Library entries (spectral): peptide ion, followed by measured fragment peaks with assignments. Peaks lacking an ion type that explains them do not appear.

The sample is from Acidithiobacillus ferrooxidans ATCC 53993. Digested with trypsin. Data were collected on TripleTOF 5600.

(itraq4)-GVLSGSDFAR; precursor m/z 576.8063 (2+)
112.087	7.4 immonium R-NH3
145.109	12.0 intact tag
174.136	24.3 a1
175.119	20.9 y1
202.130	32.7 b1
273.205	62.8 a2
301.200	54.3 b2
376.204	9.2 y3-NH3
393.225	61.6 y3
414.285	33.8 b3
483.298	7.3 b4-H2O
501.320	13.7 b4
540.316	11.6 b5-H2O
558.333	12.0 b5
635.270	7.9 y6-NH3
645.381	7.0 b6
652.308	31.8 y6
721.337	13.9 y7-H2O
722.315	7.5 y7-NH3
739.342	67.3 y7
760.387	43.1 b7
835.404	7.4 y8-NH3
852.420	75.4 y8
907.466	12.0 b8
933.485	7.4 y9-H2O
951.499	34.8 y9
1152.613	100.0 precursor
Assignment confidence: very high, 99%